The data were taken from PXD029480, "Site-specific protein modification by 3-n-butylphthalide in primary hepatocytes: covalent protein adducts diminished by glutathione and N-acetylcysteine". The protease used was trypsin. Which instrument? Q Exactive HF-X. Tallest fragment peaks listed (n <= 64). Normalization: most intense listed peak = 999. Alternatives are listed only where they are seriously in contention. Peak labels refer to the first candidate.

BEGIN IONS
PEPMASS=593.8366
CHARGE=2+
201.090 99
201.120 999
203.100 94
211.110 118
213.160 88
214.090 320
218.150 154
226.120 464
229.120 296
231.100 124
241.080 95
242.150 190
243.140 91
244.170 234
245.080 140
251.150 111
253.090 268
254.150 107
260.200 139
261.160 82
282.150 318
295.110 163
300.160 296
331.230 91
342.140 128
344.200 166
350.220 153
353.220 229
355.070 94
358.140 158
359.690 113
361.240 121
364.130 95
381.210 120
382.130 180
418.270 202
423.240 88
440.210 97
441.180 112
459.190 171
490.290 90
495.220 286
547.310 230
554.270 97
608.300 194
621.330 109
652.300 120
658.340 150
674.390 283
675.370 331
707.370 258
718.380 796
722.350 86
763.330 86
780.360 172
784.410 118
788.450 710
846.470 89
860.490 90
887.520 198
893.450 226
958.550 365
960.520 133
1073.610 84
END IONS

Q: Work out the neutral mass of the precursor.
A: By the relation M = (m/z − 1.00728) × 2, M is 1185.659 Da.

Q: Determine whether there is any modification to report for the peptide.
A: None to report.

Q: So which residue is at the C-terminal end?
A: That is lysine (K).

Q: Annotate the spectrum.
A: a2 at 201.120, b2-H2O at 211.110, y2 at 218.150, b2 at 229.120, b3-H2O at 282.150, b3 at 300.160, y3 at 331.230, b4-H2O at 381.210, y4 at 418.270, y5 at 547.310, y6-NH3 at 658.340, y6 at 675.370, y7 at 788.450, y8 at 887.520, y9 at 958.550

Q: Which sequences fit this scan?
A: EVAVLQESIAK
ID confidence: confident, 99%

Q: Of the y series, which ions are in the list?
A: y2, y3, y4, y5, y6, y7, y8 and y9.

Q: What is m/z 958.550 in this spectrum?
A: What appears at m/z 958.550 is y9, namely the last 9 residues (AVLQESIAK), charge 1+.